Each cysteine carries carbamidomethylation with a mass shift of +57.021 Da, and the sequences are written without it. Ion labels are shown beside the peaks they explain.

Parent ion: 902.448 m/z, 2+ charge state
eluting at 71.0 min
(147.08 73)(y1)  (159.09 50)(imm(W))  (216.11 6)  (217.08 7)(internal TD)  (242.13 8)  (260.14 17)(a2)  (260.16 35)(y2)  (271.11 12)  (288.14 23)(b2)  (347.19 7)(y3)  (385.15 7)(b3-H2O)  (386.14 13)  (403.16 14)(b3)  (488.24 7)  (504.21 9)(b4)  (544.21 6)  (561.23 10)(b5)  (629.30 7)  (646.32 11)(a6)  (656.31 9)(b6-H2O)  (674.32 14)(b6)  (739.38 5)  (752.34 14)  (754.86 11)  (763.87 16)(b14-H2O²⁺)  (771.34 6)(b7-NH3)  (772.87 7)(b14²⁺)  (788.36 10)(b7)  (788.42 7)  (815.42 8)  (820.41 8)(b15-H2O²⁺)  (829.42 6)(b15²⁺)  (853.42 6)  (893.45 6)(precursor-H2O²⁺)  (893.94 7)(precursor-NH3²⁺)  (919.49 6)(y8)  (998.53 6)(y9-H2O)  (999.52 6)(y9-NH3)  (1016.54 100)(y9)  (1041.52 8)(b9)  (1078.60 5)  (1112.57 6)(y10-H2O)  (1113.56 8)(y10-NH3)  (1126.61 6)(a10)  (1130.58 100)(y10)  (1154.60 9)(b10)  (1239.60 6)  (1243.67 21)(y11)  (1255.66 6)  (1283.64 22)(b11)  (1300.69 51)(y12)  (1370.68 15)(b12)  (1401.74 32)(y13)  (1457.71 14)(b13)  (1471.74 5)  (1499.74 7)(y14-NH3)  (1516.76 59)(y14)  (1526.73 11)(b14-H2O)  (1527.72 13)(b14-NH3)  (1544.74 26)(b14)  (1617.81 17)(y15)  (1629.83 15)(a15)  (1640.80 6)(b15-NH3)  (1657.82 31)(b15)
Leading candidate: WTDTGINPRIESSSLQ (prob. 99%)
Modifications: none
Chemical formula: C77H122N22O28
Explained intensity: 88%
Bond coverage: 15 of 15
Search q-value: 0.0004
Taxon: Homo sapiens
Peptide ends: one end was not made by the enzyme

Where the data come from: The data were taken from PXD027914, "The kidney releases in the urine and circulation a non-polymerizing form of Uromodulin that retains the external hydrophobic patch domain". Species: Homo sapiens. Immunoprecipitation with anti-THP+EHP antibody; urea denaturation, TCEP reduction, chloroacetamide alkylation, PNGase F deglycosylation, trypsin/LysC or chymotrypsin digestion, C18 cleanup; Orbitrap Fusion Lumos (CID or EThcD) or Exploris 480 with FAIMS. The sample: method: Orbitrap Fusion Lumos, chymotrypsin digest, EThcD. The enzyme used for digestion was chymotrypsin. Fragmentation used: HCD.